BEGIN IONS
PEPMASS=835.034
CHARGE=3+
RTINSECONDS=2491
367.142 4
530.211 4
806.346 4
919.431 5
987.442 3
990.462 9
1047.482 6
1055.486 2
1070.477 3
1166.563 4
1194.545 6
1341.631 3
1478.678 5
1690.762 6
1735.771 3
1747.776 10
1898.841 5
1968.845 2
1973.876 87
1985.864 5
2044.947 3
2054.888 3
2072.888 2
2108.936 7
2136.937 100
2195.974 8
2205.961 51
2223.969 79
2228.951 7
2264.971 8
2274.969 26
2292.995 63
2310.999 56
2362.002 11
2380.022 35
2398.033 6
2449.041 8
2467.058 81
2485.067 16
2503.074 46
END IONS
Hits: {"THPGGPGSDLAGFFHPDGPEYSSSS": "99%"}
Formula: C110H151N29O39
Monoisotopic mass: 2502.0724 Da
Matched intensity: 78%
Bonds covered: 15 of 24
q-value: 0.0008
Precursor neutral mass: 2502.080 Da
Stretches of unproven order: T1-H2, P3-D9, P16-D17, P19-E20
Explained peaks:
y4	367.142
y5	530.211
b9	806.346
b10	919.431
b20 2+	987.442
b11	990.462
b12	1047.482
a13	1166.563
b13	1194.545
b14	1341.631
b15	1478.678
b17	1690.762
b18	1747.776
b20	1973.876
a21	2108.936
b21	2136.937
a22	2195.974
b22-H2O	2205.961
b22	2223.969
y23	2264.971
b23-H2O	2292.995
b23	2310.999
b24-H2O	2380.022
b24	2398.033
precursor	2503.074

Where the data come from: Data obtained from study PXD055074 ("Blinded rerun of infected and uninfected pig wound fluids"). Sampled organism(s): Sus scrofa domesticus. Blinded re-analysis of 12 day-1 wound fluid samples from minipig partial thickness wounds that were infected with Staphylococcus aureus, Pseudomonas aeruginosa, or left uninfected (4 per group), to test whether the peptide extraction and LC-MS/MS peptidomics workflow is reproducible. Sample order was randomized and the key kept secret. The proteins were cleaved with trypsin. Acquisition instrument: timsTOF HT.